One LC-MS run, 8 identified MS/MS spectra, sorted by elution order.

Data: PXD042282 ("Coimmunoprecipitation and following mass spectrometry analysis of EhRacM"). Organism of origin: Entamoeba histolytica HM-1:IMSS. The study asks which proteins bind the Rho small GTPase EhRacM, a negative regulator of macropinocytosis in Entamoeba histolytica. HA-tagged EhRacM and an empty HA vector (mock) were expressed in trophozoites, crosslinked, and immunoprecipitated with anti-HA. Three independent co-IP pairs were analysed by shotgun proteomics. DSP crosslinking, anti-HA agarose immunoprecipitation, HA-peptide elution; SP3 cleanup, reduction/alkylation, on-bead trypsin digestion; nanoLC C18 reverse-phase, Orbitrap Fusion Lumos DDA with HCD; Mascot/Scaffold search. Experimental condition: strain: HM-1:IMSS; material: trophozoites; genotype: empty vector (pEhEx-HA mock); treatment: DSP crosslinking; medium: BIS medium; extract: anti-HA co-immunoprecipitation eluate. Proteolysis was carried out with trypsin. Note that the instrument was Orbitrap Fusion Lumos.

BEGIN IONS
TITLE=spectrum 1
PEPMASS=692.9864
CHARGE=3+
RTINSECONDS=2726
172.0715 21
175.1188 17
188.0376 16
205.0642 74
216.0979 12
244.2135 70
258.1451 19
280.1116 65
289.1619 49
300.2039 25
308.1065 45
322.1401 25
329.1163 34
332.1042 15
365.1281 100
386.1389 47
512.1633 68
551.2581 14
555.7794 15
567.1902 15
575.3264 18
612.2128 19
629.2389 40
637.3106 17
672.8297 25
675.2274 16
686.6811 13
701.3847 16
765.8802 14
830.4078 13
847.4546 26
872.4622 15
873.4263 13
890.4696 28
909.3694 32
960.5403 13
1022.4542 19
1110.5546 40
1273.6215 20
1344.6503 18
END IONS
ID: GNC(cam)SQSVAYGYSEVTGNRK [0.90]
Modified residues: carbamidomethylation on C3; Mass error: +2.1 ppm; Bonds covered: 8 of 18; Neutral mass: 2075.937 Da
Labelled peaks:
b2: 172.0715
internal-SVA: 258.1451
b3: 332.1042
y10(2+): 555.7794
y5: 575.3264
y11(2+): 637.3106
y12(2+): 672.8297
y14(2+): 765.8802
y8-18: 872.4622
y16(2+): 873.4263
y8: 890.4696
y10: 1110.5546
y11: 1273.6215
y12: 1344.6503

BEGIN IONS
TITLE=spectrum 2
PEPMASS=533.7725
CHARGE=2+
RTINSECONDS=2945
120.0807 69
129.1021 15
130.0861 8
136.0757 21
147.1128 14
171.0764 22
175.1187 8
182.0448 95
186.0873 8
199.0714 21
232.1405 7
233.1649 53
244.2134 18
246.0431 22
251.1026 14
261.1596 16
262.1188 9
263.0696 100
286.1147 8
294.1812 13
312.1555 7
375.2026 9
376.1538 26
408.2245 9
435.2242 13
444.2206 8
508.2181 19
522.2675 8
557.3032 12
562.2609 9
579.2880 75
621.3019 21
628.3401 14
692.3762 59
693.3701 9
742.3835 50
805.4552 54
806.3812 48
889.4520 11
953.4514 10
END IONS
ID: LFNAIM(ox)EGR [0.99]
Modified residues: oxidation on M6; Mass error: +2.6 ppm; Bonds covered: 7 of 8; Neutral mass: 1065.530 Da
Labelled peaks:
immonium F: 120.0807
y1: 175.1187
y2: 232.1405
a2: 233.1649
b2: 261.1596
b3: 375.2026
y4-64: 444.2206
y4: 508.2181
y5-64: 557.3032
y5: 621.3019
y6-64: 628.3401
y7-64: 742.3835
y7: 806.3812
y8-64: 889.4520
y8: 953.4514
Likely interfering peptide: DM(ox)LIGNNFK (2+), giving y1 147.1128, b2 263.0696, y2 294.1812, b3 376.1538, y3 408.2245, y4 522.2675, y5 579.2880, y6 692.3762, y7 805.4552

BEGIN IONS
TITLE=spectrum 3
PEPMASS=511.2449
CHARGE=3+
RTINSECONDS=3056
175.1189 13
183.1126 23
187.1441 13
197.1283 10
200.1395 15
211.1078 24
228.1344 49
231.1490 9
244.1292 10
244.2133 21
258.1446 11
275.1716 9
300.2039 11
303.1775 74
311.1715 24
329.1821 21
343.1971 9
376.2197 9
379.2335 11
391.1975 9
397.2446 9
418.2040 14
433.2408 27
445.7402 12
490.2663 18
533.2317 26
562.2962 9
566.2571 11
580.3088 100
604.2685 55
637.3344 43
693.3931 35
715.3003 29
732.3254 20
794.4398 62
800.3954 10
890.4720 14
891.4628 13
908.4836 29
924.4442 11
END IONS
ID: KDVFFYQADDQR [0.99]
Modified residues: none; Mass error: +1.7 ppm; Bonds covered: 10 of 11; Neutral mass: 1530.713 Da
Labelled peaks:
y1: 175.1189
b2: 244.1292
y2: 303.1775
b3: 343.1971
y3: 418.2040
b4: 490.2663
y4: 533.2317
y5: 604.2685
b5: 637.3344
y6-17: 715.3003
y6: 732.3254
b6: 800.3954
Likely interfering peptide: LNTIFGTQK (2+), giving b2 228.1344, y2 275.1716, b3 329.1821, y3 376.2197, y4 433.2408, y5 580.3088, y6 693.3931, y7 794.4398, y8 908.4836

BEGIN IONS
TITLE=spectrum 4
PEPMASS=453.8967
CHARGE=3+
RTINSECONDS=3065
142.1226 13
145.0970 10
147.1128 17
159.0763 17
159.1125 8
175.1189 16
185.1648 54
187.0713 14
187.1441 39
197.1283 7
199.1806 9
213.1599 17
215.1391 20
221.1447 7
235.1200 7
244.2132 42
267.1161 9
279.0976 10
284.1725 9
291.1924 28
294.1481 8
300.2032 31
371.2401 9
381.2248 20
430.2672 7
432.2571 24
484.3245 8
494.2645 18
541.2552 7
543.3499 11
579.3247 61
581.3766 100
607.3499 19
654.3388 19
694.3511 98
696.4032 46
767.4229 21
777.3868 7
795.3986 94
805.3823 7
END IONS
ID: GAYDSVLLC(cam)PHK [0.90]
Modified residues: carbamidomethylation on C9; Mass error: +2.2 ppm; Bonds covered: 6 of 11; Neutral mass: 1358.668 Da
Labelled peaks:
y1: 147.1128
y2: 284.1725
y3: 381.2248
y4: 541.2552
y5: 654.3388
y6: 767.4229
Likely interfering peptide: LTDFGISR (2+), giving y1 175.1189, b2 215.1391, y4 432.2571, y5 579.3247, y6 694.3511, y7 795.3986

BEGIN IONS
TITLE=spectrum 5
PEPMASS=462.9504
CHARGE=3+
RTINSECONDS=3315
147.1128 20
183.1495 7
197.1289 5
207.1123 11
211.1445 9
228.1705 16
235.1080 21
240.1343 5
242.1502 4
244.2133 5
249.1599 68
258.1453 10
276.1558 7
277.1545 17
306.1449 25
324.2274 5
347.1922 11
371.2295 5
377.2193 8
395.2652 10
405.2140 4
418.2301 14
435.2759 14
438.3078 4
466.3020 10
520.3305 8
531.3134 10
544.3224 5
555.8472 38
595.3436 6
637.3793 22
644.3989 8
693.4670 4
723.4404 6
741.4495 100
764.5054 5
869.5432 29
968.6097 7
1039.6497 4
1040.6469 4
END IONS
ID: IYAAVKPLLAAEK [0.99]
Modified residues: none; Mass error: +0.8 ppm; Bonds covered: 12 of 12; Neutral mass: 1385.829 Da
Labelled peaks:
y1: 147.1128
internal-PL-28: 183.1495
internal-YA-28: 207.1123
internal-PL: 211.1445
internal-VK: 228.1705
internal-YA: 235.1080
internal-AAV: 242.1502
a2: 249.1599
y2-18: 258.1453
y2: 276.1558
b2: 277.1545
internal-YAA: 306.1449
internal-PLL: 324.2274
y3: 347.1922
y7(2+): 371.2295
internal-PLLA: 395.2652
internal-YAAV: 405.2140
y4: 418.2301
y8(2+): 435.2759
internal-VKPL: 438.3078
internal-PLLAA: 466.3020
y10(2+): 520.3305
y5: 531.3134
y11(2+): 555.8472
internal-PLLAAE: 595.3436
y12(2+): 637.3793
y6: 644.3989
y7-18: 723.4404
y7: 741.4495
y8: 869.5432
y9: 968.6097
y10: 1039.6497
b10: 1040.6469

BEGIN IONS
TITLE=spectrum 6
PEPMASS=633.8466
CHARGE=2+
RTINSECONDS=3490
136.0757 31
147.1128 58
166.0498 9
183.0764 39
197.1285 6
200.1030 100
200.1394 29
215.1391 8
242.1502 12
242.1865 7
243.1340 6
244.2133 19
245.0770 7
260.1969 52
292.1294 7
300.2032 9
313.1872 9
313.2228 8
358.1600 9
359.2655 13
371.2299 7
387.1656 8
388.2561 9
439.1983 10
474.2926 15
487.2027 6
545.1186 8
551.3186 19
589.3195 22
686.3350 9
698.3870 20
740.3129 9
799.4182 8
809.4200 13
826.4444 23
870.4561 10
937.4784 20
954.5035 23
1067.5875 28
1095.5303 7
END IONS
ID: AQIQQFYQLK [0.99]
Modified residues: none; Mass error: +1.4 ppm; Bonds covered: 8 of 9; Neutral mass: 1265.679 Da
Labelled peaks:
immonium Y: 136.0757
y1: 147.1128
b2-17: 183.0764
b2: 200.1030
internal-QI: 242.1502
y2-18: 242.1865
y2: 260.1969
internal-YQ: 292.1294
b3: 313.1872
y3-17: 371.2299
y3: 388.2561
internal-QFY: 439.1983
y4: 551.3186
y5: 698.3870
y6-17: 809.4200
y6: 826.4444
y7-17: 937.4784
y7: 954.5035
y8: 1067.5875

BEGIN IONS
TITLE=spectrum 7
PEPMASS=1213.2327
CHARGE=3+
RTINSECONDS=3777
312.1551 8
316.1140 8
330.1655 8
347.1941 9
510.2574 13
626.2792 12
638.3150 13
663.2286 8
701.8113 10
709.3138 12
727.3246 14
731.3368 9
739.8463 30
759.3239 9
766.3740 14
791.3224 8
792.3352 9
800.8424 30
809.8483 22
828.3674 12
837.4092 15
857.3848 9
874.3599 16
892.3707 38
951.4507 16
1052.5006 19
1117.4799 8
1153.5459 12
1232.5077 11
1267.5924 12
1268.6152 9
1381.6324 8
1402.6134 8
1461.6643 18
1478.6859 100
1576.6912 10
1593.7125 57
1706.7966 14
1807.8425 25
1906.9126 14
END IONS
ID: EADEAM(ox)KTPQDGIDTIVTIDPNNTTNAQQYEAK [0.99]
Modified residues: oxidation on M6; Mass error: +0.7 ppm; Bonds covered: 24 of 32; Neutral mass: 3636.676 Da
Labelled peaks:
b3: 316.1140
y3-17: 330.1655
y3: 347.1941
y4: 510.2574
internal-PQDGID: 626.2792
y5: 638.3150
b6: 663.2286
b13(2+): 701.8113
b7-64: 727.3246
y13-17(2+): 731.3368
y13(2+): 739.8463
b14(2+): 759.3239
y6: 766.3740
b7: 791.3224
b15-18(2+): 800.8424
b15(2+): 809.8483
b8-64: 828.3674
y7: 837.4092
b16-18(2+): 857.3848
b8-18: 874.3599
b8: 892.3707
y8: 951.4507
y9: 1052.5006
b10: 1117.4799
y10: 1153.5459
b11: 1232.5077
y11: 1267.5924
y12: 1381.6324
b13: 1402.6134
y13-17: 1461.6643
y13: 1478.6859
y14-17: 1576.6912
y14: 1593.7125
y15: 1706.7966
y16: 1807.8425
y17: 1906.9126

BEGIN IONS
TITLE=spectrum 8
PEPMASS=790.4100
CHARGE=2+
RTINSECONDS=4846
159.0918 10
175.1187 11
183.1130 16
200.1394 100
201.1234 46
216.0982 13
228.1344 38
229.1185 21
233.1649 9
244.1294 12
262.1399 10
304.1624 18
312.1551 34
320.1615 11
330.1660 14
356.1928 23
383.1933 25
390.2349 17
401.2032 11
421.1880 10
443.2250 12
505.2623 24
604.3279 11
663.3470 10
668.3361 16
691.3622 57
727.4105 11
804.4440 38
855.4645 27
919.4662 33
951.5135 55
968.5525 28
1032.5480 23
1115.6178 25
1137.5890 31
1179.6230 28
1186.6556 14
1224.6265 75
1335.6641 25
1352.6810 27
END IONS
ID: DITAFIQQM(ox)LVER [0.99]
Modified residues: oxidation on M9; Mass error: -1.3 ppm; Bonds covered: 8 of 12; Neutral mass: 1578.805 Da
Labelled peaks:
y1: 175.1187
a2: 201.1234
b2: 229.1185
y2: 304.1624
b3-18: 312.1551
internal-TAF: 320.1615
b3: 330.1660
b4-18: 383.1933
b4: 401.2032
y5: 663.3470
y6-64: 727.4105
y7-64: 855.4645
y7: 919.4662
y8-64: 968.5525
y8: 1032.5480
y9-64: 1115.6178
y9: 1179.6230
y10-64: 1186.6556